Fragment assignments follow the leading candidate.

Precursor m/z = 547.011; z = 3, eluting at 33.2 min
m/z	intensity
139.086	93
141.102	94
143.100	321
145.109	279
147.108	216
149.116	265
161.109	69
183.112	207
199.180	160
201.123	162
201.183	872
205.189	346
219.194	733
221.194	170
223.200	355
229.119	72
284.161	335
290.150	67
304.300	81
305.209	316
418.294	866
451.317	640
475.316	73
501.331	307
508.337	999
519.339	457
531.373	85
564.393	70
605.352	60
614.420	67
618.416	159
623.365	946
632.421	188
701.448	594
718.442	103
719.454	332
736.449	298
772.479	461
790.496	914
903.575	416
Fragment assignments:
ion	m/z
y1	451.317
y2	508.337
y3	623.365
y4	736.449
b1	418.294
b2	519.339
b3	632.421
b4	719.454
b5	790.496
b6	903.575
y3-18	605.352
y4-18	718.442
b2-18	501.331
b3-18	614.420
b4-18	701.448
b5-18	772.479
internal LS-18	183.112
internal LS	201.123
whole tag	305.209
Match: [iTRAQ8plex]-LTLSALLDGK[iTRAQ8plex]
Confidence in the match: 70%
Other candidates: [iTRAQ8plex]-LTLSALIDGK[iTRAQ8plex] - 30%
Leucine and isoleucine cannot be told apart here.

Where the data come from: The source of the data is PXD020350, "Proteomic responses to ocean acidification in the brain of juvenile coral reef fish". Derived from Acanthochromis polyacanthus. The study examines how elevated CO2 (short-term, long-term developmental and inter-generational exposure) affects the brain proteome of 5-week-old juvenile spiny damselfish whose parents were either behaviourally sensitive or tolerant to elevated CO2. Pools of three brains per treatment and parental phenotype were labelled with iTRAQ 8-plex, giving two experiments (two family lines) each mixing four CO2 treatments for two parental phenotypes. Sample conditions: material: whole brain; time: juvenile, 5 weeks old; extract: protein, tryptic peptides, SCX fractionated; mixed channels: control and elevated CO2 (short-term, long-term, inter-generational) for sensitive and tolerant parental phenotypes. Enzymatic digestion was performed using trypsin. Analysis was carried out on Q Exactive HF.